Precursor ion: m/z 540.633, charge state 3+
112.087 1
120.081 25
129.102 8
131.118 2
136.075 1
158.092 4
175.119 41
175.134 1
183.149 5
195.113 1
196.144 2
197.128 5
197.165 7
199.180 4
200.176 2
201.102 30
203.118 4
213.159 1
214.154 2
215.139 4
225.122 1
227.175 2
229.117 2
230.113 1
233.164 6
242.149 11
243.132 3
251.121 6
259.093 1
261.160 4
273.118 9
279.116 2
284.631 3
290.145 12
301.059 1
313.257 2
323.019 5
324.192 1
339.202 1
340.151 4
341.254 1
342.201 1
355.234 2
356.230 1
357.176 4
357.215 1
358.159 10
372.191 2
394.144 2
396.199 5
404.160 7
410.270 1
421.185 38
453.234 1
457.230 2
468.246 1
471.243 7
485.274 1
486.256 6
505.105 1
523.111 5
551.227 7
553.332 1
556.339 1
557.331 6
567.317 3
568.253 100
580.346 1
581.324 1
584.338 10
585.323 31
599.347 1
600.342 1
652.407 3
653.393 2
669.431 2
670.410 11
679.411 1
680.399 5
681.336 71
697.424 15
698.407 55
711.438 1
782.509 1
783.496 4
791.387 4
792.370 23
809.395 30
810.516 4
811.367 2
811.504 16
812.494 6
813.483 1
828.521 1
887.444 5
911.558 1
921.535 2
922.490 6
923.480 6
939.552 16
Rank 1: KVQ[Deamidated]EVLLQLFMDR
Assignment confidence: almost certain, 99%
Other candidates: none close
Mods: deamidation on Q3; Elemental formula: C73H122N18O21S; Theoretical neutral mass: 1618.8753 Da; Explained intensity: 77%; Bonds covered: 10 of 12; Measured neutral mass: 1618.877 Da; Residues the ladder does not order: K1-Q3
Annotation: 112.087 = imm R-NH3, 120.081 = imm F, 158.092 = y1-NH3+, 175.119 = y1+, 199.180 = internal LL-CO, 200.176 = a2+, 213.159 = internal VL, 214.154 = internal LQ-CO, 227.175 = internal LL, 229.117 = internal VQ[Deamidated], 233.164 = internal LF-CO, 242.149 = internal LQ, 251.121 = internal FM-CO, 259.093 = internal Q[Deamidated]E, 261.160 = internal LF, 273.118 = y2-NH3+, 279.116 = internal FM, 284.631 = y4++, 290.145 = y2+, 324.192 = internal EVL-H2O, 339.202 = b3-H2O+, 340.151 = internal VQ[Deamidated]E-H2O, 342.201 = internal EVL, 355.234 = internal LLQ, 357.215 = b3+, 358.159 = internal VQ[Deamidated]E, 394.144 = internal FMD, 396.199 = y6-H2O++, 404.160 = y3-NH3+, 421.185 = y3+, 453.234 = y7-NH3++, 457.230 = internal VQ[Deamidated]EV, 468.246 = b4-H2O+, 471.243 = internal Q[Deamidated]EVL, 486.256 = b4+, 551.227 = y4-NH3+, 557.331 = a5+, 567.317 = b5-H2O+, 568.253 = y4+, 585.323 = b5+, 670.410 = a6+, 680.399 = b6-H2O+, 681.336 = y5+, 698.407 = b6+, 791.387 = y6-H2O+, 792.370 = y6-NH3+, 809.395 = y6+, 911.558 = a8+, 921.535 = b8-H2O+, 922.490 = y7+, 923.480 = y7+ iso1, 939.552 = b8+

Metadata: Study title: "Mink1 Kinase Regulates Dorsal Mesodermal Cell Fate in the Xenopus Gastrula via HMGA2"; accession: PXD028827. The sample was obtained from Xenopus tropicalis. Conditions of this sample: material: whole embryo lysate, soluble fraction; genotype: wild type; treatment: uninjected control; time: stage 10. Mass spectrometer used: LTQ Orbitrap Elite.